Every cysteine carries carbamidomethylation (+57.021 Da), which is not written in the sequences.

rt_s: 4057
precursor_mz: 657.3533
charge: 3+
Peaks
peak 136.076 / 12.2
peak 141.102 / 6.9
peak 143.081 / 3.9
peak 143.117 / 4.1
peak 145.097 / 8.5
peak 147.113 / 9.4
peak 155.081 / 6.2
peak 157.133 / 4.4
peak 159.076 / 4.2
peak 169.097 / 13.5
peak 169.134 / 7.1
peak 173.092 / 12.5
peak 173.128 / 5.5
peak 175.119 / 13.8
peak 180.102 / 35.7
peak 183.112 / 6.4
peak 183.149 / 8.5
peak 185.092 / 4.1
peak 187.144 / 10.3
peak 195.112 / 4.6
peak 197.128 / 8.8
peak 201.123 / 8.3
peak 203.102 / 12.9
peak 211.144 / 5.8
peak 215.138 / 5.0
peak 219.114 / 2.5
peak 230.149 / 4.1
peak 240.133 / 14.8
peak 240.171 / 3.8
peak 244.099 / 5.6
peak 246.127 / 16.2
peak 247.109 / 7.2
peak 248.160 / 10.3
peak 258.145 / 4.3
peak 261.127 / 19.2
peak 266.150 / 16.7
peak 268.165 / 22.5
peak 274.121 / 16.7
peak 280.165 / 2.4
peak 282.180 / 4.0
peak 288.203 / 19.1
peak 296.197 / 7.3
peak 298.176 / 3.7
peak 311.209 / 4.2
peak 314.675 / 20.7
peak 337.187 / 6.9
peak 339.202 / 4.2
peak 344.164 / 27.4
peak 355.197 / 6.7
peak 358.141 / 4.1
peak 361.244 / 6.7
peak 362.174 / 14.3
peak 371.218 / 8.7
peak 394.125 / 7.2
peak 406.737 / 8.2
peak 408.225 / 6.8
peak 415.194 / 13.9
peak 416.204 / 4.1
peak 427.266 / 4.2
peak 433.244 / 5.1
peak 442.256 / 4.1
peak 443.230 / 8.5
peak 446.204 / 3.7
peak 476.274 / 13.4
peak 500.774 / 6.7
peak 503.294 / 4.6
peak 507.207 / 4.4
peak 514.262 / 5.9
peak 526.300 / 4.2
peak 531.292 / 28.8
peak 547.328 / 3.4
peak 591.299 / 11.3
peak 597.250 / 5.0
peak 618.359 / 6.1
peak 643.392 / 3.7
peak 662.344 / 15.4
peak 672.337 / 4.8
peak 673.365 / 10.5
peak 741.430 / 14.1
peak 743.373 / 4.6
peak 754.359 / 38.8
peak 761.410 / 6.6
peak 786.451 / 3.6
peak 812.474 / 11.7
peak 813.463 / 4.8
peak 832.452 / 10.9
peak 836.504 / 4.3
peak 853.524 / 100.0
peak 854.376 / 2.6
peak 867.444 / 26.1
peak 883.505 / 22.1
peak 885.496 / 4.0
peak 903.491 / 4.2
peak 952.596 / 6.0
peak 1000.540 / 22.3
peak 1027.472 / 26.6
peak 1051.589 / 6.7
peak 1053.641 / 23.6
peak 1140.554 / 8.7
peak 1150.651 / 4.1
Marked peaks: y2 = 203.102, b2 = 143.081, b3 = 240.133, b4 = 337.187, b5 = 408.225, b8 = 673.365, b10 = 883.505, y2-H2O = 185.092
Candidate peptides:
  AAPPAPPAPIAAPAVM[+15.9949]VSAASP (0.90)
Calculated monoisotopic mass: 1969.0343 Da; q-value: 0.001; Protein match: Prohibitin (PANT1444_LOCUS11121, A0A7S0EQP5); Measured neutral mass: 1969.038 Da; Stretches of unproven order: P6-A8, P9-I10, A11-A20, S21-P22
Probable co-eluting peptide: ATLCIYDDLTK, 2+, precursor 656.82. Ions: y1 = 147.113, b2 = 173.092, y2 = 248.160, y3 = 361.244, b4 = 446.204, y4 = 476.274, y5 = 591.299, y6 = 754.359, y7 = 867.444, y8 = 1027.472, y9 = 1140.554

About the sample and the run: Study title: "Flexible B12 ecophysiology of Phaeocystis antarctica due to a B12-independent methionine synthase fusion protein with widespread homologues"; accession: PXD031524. The biological source of the sample is Phaeocystis antarctica. Proteolysis: trypsin. Instrument for these spectra: Q Exactive.